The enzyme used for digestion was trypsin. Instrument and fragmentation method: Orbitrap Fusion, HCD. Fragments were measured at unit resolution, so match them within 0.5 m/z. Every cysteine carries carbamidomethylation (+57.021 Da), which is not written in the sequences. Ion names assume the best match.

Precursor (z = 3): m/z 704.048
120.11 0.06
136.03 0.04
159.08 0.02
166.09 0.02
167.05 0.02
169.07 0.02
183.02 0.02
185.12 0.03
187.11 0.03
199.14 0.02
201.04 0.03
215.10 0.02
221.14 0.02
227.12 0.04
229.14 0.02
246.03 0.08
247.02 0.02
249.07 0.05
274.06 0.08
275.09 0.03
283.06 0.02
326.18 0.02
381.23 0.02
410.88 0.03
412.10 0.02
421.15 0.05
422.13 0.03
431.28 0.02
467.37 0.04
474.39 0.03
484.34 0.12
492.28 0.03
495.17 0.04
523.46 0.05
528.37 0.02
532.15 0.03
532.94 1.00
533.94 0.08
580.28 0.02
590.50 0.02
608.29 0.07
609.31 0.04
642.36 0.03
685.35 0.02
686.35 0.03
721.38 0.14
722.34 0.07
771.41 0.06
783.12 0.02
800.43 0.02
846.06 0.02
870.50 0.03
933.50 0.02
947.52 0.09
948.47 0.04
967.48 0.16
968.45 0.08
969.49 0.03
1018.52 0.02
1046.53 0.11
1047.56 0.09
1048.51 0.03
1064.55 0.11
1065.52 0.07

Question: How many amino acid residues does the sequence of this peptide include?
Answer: The peptide is 18 residues long.

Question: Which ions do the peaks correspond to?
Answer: y9(2+) 532.94 | y8 967.48 | b6 721.38 | y8(2+) 484.34 | y9 1064.55 | b9 1046.53 | b9 M+1 1047.56 | b8 947.52 | y8 M+1 968.45 | b5 608.29 | y9 M+1 1065.52 | b6 M+1 722.34 | immonium F 120.11 | y6 771.41 | b4 495.17 | b8 M+1 948.47 | b5 M+1 609.31 | y5 642.36 | y7 870.50 | y1 185.12 | a5 580.28 | b7-H2O 800.43 | y4 528.37 | y3 381.23

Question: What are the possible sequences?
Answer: TQQHILPEVPPVENFPVR[Label:13C(6)15N(4)] [99%]

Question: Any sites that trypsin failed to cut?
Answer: No missed cleavages.

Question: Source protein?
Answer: Transcription initiation factor TFIID subunit 14 (TAF14, P35189), residues 13 to 30.

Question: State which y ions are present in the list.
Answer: y1, y3, y4, y5, y6, y7, y8 and y9.